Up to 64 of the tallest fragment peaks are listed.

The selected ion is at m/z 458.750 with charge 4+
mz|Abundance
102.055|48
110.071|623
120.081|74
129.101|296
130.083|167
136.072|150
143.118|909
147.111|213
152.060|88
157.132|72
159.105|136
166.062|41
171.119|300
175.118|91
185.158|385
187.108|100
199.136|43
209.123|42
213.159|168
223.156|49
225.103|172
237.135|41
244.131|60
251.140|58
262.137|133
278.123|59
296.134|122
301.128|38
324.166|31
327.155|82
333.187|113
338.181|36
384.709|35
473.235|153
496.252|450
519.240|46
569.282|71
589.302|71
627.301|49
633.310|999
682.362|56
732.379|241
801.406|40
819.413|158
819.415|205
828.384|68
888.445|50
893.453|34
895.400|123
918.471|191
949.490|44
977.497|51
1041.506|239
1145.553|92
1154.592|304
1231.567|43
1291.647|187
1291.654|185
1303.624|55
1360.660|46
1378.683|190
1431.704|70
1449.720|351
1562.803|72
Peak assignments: {"143.118": "a2", "110.071": "imm(H)", "1449.720": "y14", "1154.592": "y11", "129.101": "y1-18", "1041.506": "y10", "147.111": "y1", "1378.683": "y13", "1291.647": "y12", "473.235": "y4", "262.137": "y2", "296.134": "int. ASH", "1562.803": "y15", "569.282": "y11-17(2+)", "1431.704": "y14-18", "828.384": "y8", "244.131": "y2-18", "278.123": "int. ASH-18", "1360.660": "y13-18", "338.181": "int. SHL"}
Peptide: AVVLASHLGRPNGSPNDK (99%)
Mods: none
Formula: C78H130N26O25
Cleavages seen: 10 of 17
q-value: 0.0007
Observed mass: 1830.971 Da

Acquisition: The proteins had been digested by trypsin.